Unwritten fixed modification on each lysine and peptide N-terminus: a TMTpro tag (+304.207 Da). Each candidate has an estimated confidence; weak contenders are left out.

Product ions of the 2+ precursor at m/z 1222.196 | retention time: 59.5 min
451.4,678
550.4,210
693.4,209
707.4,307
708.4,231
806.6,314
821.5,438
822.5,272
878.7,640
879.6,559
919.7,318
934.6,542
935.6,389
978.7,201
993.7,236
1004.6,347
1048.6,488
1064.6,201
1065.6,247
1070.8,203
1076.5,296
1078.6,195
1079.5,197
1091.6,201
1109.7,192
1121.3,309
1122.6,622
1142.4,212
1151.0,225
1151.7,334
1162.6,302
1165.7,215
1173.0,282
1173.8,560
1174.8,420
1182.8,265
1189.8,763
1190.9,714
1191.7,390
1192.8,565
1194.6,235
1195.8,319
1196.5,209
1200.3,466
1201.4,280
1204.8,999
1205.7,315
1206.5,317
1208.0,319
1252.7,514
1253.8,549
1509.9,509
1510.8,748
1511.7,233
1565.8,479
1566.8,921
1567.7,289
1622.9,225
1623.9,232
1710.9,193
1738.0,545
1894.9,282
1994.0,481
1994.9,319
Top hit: TTTVNIGSISTADGSALVK
Confidence in the match: 0.99
Alternative assignments: nothing close
Modifications: only the fixed ones; Calculated monoisotopic mass: 2442.3827 Da; Matched intensity: 24%; Protein: Exosome complex component RRP43 (EXOSC8, Q96B26); Organism: Homo sapiens; Observed mass: 2442.377 Da
Fragment assignments: 451.4 (y_1) | 878.7 (y_6) | 934.6 (b_6) | 1252.7 (y_10) | 1509.9 (y_13) | 1565.8 (b_13) | 821.5 (b_5 or y_5) | 935.6 (b_6+i) | 707.4 (b_4) | 993.7 (y_7) | 1622.9 (b_14 or y_14) | 1165.7 (y_9) | 550.4 (y_2) | 1064.6 (y_8) | 1078.6 (b_8)

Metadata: Sample source (organism): Homo sapiens. Sample conditions: strain: HEK293T; material: cultured cells; extract: AHA-labelled newly synthesized proteins, streptavidin enrichment. The peptides come from proteins digested with trypsin. Fragmentation: CID; instrument: Orbitrap Fusion Lumos. The fragment scans are low resolution (about ±0.5 m/z).